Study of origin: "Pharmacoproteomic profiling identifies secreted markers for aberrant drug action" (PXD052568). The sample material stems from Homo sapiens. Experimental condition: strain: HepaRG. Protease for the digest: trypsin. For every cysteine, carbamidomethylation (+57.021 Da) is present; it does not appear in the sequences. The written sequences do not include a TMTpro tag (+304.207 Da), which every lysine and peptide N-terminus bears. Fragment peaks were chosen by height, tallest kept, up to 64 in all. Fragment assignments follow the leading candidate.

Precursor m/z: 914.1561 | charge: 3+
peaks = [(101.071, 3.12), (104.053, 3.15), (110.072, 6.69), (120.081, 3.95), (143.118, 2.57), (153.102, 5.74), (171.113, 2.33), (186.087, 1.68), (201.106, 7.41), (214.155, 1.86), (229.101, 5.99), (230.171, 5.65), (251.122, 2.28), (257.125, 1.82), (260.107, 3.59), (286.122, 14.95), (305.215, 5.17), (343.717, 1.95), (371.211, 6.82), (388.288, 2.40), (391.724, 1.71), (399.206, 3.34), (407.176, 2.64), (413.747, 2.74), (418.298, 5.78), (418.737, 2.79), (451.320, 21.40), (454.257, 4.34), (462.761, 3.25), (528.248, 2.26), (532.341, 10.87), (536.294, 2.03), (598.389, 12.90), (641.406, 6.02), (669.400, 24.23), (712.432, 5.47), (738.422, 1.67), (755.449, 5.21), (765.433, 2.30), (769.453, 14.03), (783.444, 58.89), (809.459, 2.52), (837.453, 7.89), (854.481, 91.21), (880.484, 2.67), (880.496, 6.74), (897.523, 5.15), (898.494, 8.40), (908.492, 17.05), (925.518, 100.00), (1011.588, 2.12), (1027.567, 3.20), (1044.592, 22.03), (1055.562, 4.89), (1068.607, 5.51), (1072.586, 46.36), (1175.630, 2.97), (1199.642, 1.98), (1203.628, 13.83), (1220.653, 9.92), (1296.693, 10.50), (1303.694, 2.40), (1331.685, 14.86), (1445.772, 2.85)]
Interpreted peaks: y1 451.320, y2 598.389, y3 712.432, y4 769.453, y5 898.494, y6 1011.588, y7 1068.607, y8 1199.642, y9 1296.693, b1 418.298, b2 532.341, b3 669.400, b4 783.444, b5 854.481, b6 925.518, b7 1072.586, b8 1203.628, b9 1331.685, y5-H2O 880.484, b4-H2O 765.433, b5-NH3 837.453, b5-H2O 2+ 418.737, b6-H2O 2+ 454.257, b7-NH3 1055.562, a3 641.406, a4 755.449, a6 897.523, a7 1044.592, a8 1175.630, a9 1303.694, internal GL-CO 143.118, internal GL 171.113, internal NA 186.087, internal PM-CO 201.106, internal PM 229.101, internal NAA 257.125, internal MQ 260.107, internal PMG 286.122, internal IPMG 399.206, internal FMQ 407.176, internal PMGLE 528.248, imm Q 101.071, imm M 104.053, imm H 110.072, imm F 120.081, cleaved tag 305.215
Plausible peptides:
  LNHNAAFMQIPMGLEGNFK 0.99
Formula: C111[13C]14H196N28[15N]4O32S2
Calculated mass: 2739.4486 Da
Mass error: -0.8 ppm
Matched intensity: 88%
Protein: Elongation factor G, mitochondrial (GFM1, Q96RP9)
Location: 194-212
Neutral mass: 2739.446 Da